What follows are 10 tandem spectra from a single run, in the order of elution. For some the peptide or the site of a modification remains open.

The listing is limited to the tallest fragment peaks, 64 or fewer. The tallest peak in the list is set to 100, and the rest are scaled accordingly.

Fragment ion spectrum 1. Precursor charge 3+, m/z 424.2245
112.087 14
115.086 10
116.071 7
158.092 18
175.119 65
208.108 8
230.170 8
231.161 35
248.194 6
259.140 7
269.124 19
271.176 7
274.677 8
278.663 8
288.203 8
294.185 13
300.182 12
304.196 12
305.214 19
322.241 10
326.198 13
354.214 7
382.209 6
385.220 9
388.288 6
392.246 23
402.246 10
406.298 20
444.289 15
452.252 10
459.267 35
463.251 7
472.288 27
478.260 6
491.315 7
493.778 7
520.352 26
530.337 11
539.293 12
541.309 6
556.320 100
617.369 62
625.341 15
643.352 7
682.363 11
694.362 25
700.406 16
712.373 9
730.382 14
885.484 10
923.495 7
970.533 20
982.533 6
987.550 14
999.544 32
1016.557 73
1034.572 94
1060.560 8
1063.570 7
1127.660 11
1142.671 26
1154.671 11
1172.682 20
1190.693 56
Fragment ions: 112.087 R-NH3 immonium; 158.092 y_1-NH3; 175.119 y_1; 231.161 b_1++; 269.124 PGN internal; 271.176 y_2-NH3; 274.677 b_2++; 278.663 y_5++; 288.203 y_2; 305.214 intact tag; 382.209 PGNL internal; 385.220 y_3-NH3; 402.246 y_3; 459.267 y_4; 520.352 a_2; 530.337 b_2-H2O; 539.293 y_5-NH3; 556.320 y_5; 617.369 b_3-H3PO4; 625.341 y_6-H3PO4; 712.373 y_7-H3PO4; 885.484 b_6-H3PO4
Best match: (+304.21)-RSS(+79.97)PGNLR
Chance of being right: 70%
Not ruled out: (+304.21)-RS(+79.97)SPGNLR 25%
The peaks do not settle the modification site.

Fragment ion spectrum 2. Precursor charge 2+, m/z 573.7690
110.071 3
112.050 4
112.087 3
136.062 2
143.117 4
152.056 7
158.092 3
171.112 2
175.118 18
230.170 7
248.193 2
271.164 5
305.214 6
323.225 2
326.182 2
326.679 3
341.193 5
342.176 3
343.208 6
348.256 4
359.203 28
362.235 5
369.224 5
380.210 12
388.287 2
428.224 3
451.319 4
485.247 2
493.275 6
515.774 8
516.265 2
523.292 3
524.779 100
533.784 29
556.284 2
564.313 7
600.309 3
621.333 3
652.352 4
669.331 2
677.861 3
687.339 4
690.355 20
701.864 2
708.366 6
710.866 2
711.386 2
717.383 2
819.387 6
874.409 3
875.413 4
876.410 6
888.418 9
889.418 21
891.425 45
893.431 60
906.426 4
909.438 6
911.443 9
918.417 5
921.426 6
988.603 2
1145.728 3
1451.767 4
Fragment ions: 112.087 R-NH3 immonium; 158.092 y_1-NH3; 175.118 y_1; 305.214 intact tag; 341.193 y_3-H2O; 342.176 y_3-NH3; 359.203 y_3; 362.235 b_1; 428.224 y_4-H3PO4; 485.247 y_5-H3PO4; 493.275 b_2; 524.779 precursor-H3PO4++; 556.284 y_6-H3PO4; 564.313 b_3; 621.333 b_4; 690.355 b_5-H3PO4
Best match: (+304.21)-GMAGS(+79.97)PSR
Chance of being right: 98%
Modifications: a TMTpro tag on the N-terminus and phosphorylation on S5; Chemical formula: C37[13C]7H77N12[15N]2O17PS; Precursor mass error: +0.8 ppm

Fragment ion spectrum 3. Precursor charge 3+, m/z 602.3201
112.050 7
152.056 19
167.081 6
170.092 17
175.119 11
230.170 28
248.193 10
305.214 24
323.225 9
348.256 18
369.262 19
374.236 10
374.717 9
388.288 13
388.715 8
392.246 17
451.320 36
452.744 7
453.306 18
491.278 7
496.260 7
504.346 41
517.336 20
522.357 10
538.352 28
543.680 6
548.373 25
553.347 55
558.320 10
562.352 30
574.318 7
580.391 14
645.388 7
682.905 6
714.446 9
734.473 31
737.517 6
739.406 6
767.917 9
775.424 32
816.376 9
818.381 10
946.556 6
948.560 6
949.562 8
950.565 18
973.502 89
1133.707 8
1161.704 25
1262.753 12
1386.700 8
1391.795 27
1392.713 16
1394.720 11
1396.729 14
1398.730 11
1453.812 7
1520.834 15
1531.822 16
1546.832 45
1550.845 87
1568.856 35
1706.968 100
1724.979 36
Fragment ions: 305.214 intact tag; 348.256 a_1; 388.715 b_4++; 451.320 y_1; 452.744 b_5++; 491.278 b_2; 538.352 y_2; 734.473 y_4; 973.502 b_6-H3PO4
Best match: (+304.21)-ADREQS(+79.97)PVSK(+304.21)
Chance of being right: 99%
Modifications: a TMTpro tag on the N-terminus, phosphorylation on S6 and a TMTpro tag on K10; Chemical formula: C61[13C]14H128N17[15N]4O27P; Precursor mass error: +0.4 ppm

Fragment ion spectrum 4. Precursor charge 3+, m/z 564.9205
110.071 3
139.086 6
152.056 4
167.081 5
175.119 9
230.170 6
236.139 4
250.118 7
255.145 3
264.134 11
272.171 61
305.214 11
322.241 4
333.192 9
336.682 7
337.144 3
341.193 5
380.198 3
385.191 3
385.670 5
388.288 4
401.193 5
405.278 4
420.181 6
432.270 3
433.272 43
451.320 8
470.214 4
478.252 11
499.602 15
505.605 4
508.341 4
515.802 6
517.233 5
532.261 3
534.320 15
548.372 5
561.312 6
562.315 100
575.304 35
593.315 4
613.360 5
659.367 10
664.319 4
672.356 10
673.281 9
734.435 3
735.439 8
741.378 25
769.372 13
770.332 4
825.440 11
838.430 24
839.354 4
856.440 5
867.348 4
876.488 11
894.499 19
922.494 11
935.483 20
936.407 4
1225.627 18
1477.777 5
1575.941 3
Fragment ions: 110.071 H immonium; 175.119 y_1; 255.145 y_2-NH3; 272.171 y_2; 305.214 intact tag; 336.682 y_6-H3PO4++; 337.144 y_5++; 341.193 y_3-H3PO4; 385.670 y_6++; 405.278 a_1; 420.181 y_7-H3PO4++; 433.272 b_1; 478.252 y_4-H3PO4; 517.233 y_9-H3PO4++; 532.261 precursor-H3PO4+++; 534.320 a_2; 562.315 b_2; 575.304 y_5-H3PO4; 659.367 b_3; 672.356 y_6-H3PO4; 673.281 y_5; 770.332 y_6; 825.440 b_5-H3PO4; 839.354 y_7-H3PO4; 922.494 b_6-H3PO4; 936.407 y_8-H3PO4
Best match: (+304.21)-QEPPS(+79.97)PPHS(+79.97)PR
Chance of being right: 99%
Modifications: a TMTpro tag on the N-terminus, phosphorylation on S5 and phosphorylation on S9; Chemical formula: C61[13C]7H108N18[15N]2O26P2; Precursor mass error: +0.1 ppm

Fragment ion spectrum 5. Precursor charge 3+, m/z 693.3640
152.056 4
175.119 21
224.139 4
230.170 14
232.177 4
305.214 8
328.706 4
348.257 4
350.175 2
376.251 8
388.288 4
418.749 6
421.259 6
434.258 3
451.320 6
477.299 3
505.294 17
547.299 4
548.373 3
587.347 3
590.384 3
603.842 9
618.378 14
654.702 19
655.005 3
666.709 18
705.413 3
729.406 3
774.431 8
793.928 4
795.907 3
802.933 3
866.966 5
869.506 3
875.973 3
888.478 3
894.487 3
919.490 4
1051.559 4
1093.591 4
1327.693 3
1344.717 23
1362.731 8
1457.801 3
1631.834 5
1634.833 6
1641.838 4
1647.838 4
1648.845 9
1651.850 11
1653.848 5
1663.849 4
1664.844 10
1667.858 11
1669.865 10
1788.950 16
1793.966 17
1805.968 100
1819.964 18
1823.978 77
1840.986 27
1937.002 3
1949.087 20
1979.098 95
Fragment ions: 175.119 y_1; 305.214 intact tag; 348.257 a_1; 376.251 b_1; 418.749 y_4++; 477.299 a_2; 505.294 b_2; 547.299 y_6++; 590.384 a_3; 603.842 y_7++; 618.378 b_3; 705.413 b_4; 774.431 b_5-H3PO4; 802.933 y_11-H3PO4++; 1093.591 y_6; 1362.731 y_9-H3PO4; 1788.950 b_10
Best match: (+304.21)-AEISS(+79.97)IQENK(+304.21)DR
Chance of being right: 95%
Modifications: a TMTpro tag on the N-terminus, phosphorylation on S5 and a TMTpro tag on K10; Chemical formula: C72[13C]14H147N20[15N]4O32P; Precursor mass error: -0.0 ppm

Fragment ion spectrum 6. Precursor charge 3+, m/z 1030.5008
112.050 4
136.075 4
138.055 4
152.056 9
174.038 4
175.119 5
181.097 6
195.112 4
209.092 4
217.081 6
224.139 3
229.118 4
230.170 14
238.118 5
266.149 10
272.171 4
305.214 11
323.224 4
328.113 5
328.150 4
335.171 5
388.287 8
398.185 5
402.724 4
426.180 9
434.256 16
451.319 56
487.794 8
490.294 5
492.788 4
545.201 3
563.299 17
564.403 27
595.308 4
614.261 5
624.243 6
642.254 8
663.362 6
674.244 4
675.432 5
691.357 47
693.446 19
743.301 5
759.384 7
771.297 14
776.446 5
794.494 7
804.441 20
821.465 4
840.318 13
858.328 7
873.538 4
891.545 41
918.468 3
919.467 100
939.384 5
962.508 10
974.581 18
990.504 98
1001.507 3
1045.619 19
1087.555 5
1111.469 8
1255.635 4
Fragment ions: 195.112 PP internal; 217.081 SE internal; 229.118 ID internal; 266.149 APP internal; 305.214 intact tag; 328.150 PTE internal; 426.180 PPAC(+57.02) internal; 434.256 b_1; 451.319 y_1; 487.794 y_6-H3PO4++; 545.201 PAC(+57.02)SE internal; 563.299 b_2; 564.403 y_2; 642.254 PPAC(+57.02)SE internal; 663.362 a_3; 674.244 PAC(+57.02)SEE internal; 675.432 y_3-H2O; 691.357 b_3; 693.446 y_3; 776.446 a_4; 794.494 y_4; 804.441 b_4; 873.538 y_5-H2O; 891.545 y_5; 919.467 b_5; 962.508 a_6; 974.581 y_6-H3PO4; 990.504 b_6; 1001.507 y_16-H3PO4++; 1045.619 y_7-H3PO4; 1087.555 b_7; 1255.635 b_9
Best match: (+304.21)-EEQIDAPPAC(+57.02)SEESVAT(+79.97)PTEIK(+304.21)
Chance of being right: 99%
Modifications: a TMTpro tag on the N-terminus, carbamidomethylation on C10, phosphorylation on T17 and a TMTpro tag on K22; Chemical formula: C116[13C]14H212N27[15N]4O50PS; Precursor mass error: -0.1 ppm

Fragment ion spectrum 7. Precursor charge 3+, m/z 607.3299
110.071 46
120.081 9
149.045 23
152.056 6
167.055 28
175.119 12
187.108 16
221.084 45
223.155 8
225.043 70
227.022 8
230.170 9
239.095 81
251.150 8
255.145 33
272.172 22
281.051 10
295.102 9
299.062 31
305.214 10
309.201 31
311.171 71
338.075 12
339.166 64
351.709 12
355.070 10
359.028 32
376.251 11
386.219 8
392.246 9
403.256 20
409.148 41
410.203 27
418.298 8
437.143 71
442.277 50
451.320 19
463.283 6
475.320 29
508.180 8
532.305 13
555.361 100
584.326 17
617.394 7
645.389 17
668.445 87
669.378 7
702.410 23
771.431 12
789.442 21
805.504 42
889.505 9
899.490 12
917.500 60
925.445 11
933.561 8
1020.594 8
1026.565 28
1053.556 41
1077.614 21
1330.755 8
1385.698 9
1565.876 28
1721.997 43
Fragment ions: 110.071 H immonium; 175.119 y_1; 255.145 y_2-NH3; 272.172 y_2; 305.214 intact tag; 392.246 b_1; 403.256 y_7++; 409.148 AS(+79.97)LG internal; 442.277 y_4; 463.283 b_2; 532.305 b_3-H3PO4; 555.361 y_5; 584.326 b_9-H3PO4++; 645.389 b_4-H3PO4; 668.445 y_6; 669.378 b_11-H3PO4++; 702.410 b_5-H3PO4; 789.442 b_6-H3PO4; 805.504 y_7; 917.500 b_7-H3PO4; 933.561 y_8; 1020.594 y_9; 1077.614 y_10; 1330.755 y_13-H3PO4
Best match: (+304.21)-SAS(+79.97)LGSQHLLGLPR
Chance of being right: 99%
Modifications: a TMTpro tag on the N-terminus and phosphorylation on S3; Chemical formula: C70[13C]7H132N21[15N]2O25P; Precursor mass error: +0.0 ppm

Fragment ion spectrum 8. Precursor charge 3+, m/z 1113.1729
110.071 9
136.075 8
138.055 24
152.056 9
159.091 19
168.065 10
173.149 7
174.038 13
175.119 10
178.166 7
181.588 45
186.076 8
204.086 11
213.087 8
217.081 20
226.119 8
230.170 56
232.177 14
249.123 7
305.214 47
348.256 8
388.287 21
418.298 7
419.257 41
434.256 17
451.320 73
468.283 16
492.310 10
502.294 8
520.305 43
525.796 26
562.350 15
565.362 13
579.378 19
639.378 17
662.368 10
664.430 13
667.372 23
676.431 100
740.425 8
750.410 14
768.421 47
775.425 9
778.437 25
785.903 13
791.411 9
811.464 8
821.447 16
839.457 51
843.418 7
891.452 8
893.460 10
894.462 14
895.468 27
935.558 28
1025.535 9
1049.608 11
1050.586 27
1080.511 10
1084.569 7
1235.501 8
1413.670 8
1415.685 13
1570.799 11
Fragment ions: 136.075 Y immonium; 159.091 W immonium; 249.123 TF internal; 305.214 intact tag; 419.257 b_1; 451.320 y_1; 468.283 y_5++; 492.310 a_2; 502.294 b_2-H2O; 520.305 b_2; 525.796 y_6++; 565.362 y_2; 639.378 a_3; 664.430 y_3; 667.372 b_3; 740.425 a_4; 750.410 b_4-H2O; 768.421 b_4; 785.903 y_10++; 811.464 a_5; 821.447 b_5-H2O; 839.457 b_5; 843.418 y_11++; 935.558 y_5; 1025.535 b_6; 1050.586 y_6; 1080.511 precursor-H3PO4+++; 1570.799 y_10
Best match: (+304.21)-NTFTAWS(+79.97)EEDSDYEIDDRDVNK(+304.21)
Chance of being right: 70%
Not ruled out: (+304.21)-NTFTAWSEEDS(+79.97)DYEIDDRDVNK(+304.21) 25%
The peaks do not settle the modification site.

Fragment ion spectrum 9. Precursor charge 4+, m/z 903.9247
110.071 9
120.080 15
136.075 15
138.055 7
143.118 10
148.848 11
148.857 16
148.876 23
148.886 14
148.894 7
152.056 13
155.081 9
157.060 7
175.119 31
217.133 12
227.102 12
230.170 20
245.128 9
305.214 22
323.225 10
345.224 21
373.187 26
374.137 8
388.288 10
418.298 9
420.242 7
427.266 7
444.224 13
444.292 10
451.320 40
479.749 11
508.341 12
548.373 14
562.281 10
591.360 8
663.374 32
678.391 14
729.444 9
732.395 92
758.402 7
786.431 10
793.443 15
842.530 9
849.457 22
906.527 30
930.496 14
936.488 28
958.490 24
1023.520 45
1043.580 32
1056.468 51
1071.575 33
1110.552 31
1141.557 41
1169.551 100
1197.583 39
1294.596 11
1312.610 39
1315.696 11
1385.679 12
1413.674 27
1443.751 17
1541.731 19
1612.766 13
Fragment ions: 120.080 F immonium; 175.119 y_1; 217.133 PF-CO internal; 227.102 PE internal; 245.128 PF internal; 305.214 intact tag; 345.224 y_3; 373.187 PFQ internal; 427.266 y_4-NH3; 444.224 PFQA internal; 444.292 y_4; 479.749 b_6-H3PO4++; 591.360 y_5; 663.374 b_3; 678.391 y_6; 732.395 b_4-H3PO4; 849.457 y_8; 936.488 y_9; 958.490 b_6-H3PO4; 1023.520 y_10; 1056.468 b_6; 1071.575 b_7-H3PO4; 1110.552 y_11; 1141.557 a_7; 1169.551 b_7; 1197.583 y_12; 1294.596 y_13-H2O; 1312.610 y_13; 1315.696 b_9-H3PO4; 1385.679 a_9; 1413.674 b_9; 1443.751 b_10-H3PO4; 1541.731 b_10; 1612.766 b_11
Best match: (+304.21)-RSDS(+79.97)PEIPFQAATGSSDGLDSSSSGNSFVGLR
Chance of being right: 98%
Modifications: a TMTpro tag on the N-terminus and phosphorylation on S4; Chemical formula: C142[13C]7H236N41[15N]2O59P; Precursor mass error: -0.1 ppm

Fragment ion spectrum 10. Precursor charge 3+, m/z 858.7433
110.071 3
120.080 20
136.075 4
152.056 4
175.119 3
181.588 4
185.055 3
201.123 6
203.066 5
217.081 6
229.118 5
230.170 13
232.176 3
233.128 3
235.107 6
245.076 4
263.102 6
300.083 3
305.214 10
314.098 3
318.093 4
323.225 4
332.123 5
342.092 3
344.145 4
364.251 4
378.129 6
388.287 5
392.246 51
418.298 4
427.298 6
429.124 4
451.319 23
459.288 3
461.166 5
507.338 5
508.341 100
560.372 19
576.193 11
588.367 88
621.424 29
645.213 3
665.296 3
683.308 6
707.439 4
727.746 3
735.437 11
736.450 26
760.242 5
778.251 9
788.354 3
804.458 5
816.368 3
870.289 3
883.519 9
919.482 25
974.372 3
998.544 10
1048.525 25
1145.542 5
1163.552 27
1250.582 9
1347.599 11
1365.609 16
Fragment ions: 120.080 F immonium; 185.055 DS-H2O internal; 201.123 DL-CO internal; 203.066 DS internal; 217.081 DE-CO internal; 229.118 DL internal; 235.107 DF-CO internal; 245.076 DE internal; 263.102 DF internal; 300.083 DSD-H2O internal; 305.214 intact tag; 318.093 DSD internal; 344.145 DLD internal; 364.251 a_1; 378.129 DFD internal; 392.246 b_1; 451.319 y_1; 508.341 y_2; 560.372 a_3; 588.367 b_3; 621.424 y_3; 707.439 a_4; 735.437 b_4; 736.450 y_4; 804.458 b_5-H3PO4; 883.519 y_5; 919.482 b_6-H3PO4; 998.544 y_6; 1048.525 b_7-H3PO4; 1163.552 b_8-H3PO4; 1250.582 b_9-H3PO4; 1365.609 b_10-H3PO4
Best match: (+304.21)-SPVFS(+79.97)DEDSDLDFDIGK(+304.21)
Chance of being right: 99%
Modifications: a TMTpro tag on the N-terminus, phosphorylation on S5 and a TMTpro tag on K17; Chemical formula: C98[13C]14H171N20[15N]4O42P; Precursor mass error: +0.4 ppm

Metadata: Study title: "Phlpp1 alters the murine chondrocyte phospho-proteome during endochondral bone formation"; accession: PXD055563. The biological material was derived from Mus musculus. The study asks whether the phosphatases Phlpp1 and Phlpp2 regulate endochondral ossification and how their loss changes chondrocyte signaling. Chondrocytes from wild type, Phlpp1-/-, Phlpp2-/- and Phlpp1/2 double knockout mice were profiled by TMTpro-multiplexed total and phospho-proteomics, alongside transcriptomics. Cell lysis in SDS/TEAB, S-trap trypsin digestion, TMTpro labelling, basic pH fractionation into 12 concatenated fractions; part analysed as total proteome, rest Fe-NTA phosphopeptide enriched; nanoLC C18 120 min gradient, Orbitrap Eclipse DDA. The sample: material: chondrocytes; extract: phosphopeptide enriched (Fe-NTA); fraction: 03. The peptides come from proteins digested with trypsin.